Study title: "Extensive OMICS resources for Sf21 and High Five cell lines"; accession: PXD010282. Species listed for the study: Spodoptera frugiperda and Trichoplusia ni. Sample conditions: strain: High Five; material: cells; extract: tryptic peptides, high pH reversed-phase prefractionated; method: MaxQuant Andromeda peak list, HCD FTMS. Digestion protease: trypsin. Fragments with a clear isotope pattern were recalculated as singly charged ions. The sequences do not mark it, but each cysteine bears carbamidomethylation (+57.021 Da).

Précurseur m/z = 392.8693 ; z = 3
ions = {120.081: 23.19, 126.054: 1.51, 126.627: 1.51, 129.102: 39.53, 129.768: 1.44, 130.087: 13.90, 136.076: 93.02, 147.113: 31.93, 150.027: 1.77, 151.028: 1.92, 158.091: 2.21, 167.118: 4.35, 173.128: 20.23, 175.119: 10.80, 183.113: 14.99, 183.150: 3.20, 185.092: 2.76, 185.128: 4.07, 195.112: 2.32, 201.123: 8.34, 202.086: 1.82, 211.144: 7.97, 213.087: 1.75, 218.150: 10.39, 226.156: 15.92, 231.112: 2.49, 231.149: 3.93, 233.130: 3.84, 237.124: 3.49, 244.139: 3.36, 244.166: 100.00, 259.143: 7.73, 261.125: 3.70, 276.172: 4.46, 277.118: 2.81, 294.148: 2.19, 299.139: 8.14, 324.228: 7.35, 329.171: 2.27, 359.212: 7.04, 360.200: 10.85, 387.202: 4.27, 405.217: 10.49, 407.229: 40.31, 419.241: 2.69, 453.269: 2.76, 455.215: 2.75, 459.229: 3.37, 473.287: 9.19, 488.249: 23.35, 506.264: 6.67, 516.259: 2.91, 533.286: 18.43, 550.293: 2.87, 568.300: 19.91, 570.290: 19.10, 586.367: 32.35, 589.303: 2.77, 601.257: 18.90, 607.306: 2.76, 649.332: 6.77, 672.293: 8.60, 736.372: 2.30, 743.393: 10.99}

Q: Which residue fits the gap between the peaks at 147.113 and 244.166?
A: Measured gap 97.053 versus residue mass 97.053: a match to proline (P).

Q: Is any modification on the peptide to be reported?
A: No modifications to list.

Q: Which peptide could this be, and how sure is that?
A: KFETTYYPK [99%]

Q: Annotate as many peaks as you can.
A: {"y1 +K": 147.113, "y2 +P": 244.166, "y3 +Y": 407.229, "y4 +Y": 570.290, "b2 +KF": 276.172, "b3 +E": 405.217, "b4 +T": 506.264, "b5 +T": 607.306, "y1-H2O": 129.102, "y1-NH3": 130.087, "y2-H2O": 226.156, "b2-NH3": 259.143, "b3-H2O": 387.202, "b4-H2O": 488.249, "b5-H2O": 589.303, "int(YP-CO)": 233.130, "int(YP)": 261.125, "int(FE)": 277.118, "immonium F": 120.081, "immonium Y": 136.076}

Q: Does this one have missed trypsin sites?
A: Count: 1. Location: after K1.

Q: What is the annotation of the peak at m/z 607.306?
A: Identity of m/z 607.306: b5 - the first 5 residues (KFETT), charge 1+.

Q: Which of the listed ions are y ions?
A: y1, y2, y3 and y4.